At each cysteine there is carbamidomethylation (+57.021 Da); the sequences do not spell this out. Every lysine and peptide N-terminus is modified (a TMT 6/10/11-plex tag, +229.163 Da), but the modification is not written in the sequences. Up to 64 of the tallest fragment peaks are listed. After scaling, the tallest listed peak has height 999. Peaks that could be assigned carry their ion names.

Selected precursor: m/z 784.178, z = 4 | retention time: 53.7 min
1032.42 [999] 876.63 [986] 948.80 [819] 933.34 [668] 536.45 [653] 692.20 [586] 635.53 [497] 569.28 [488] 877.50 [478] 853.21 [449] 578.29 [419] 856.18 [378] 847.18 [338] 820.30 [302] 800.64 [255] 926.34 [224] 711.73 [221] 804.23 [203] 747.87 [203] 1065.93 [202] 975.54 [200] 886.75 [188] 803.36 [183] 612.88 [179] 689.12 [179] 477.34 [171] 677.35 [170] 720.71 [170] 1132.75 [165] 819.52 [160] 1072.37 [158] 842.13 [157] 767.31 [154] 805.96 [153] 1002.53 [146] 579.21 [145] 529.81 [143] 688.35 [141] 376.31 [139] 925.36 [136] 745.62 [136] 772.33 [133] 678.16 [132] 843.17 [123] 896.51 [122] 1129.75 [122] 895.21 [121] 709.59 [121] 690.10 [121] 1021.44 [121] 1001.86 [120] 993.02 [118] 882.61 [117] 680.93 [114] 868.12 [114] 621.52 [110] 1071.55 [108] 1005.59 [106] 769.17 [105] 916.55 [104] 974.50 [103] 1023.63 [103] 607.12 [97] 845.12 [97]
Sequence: no peptide assigned
Precursor neutral mass: 3132.683 Da

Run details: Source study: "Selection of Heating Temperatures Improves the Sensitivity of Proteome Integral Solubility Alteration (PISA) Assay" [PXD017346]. Derived from Homo sapiens. Sample details: material: cell line lysate. Digest: trypsin. How were the spectra acquired? On Orbitrap Fusion, using CID. Fragment tolerance: 0.5 m/z.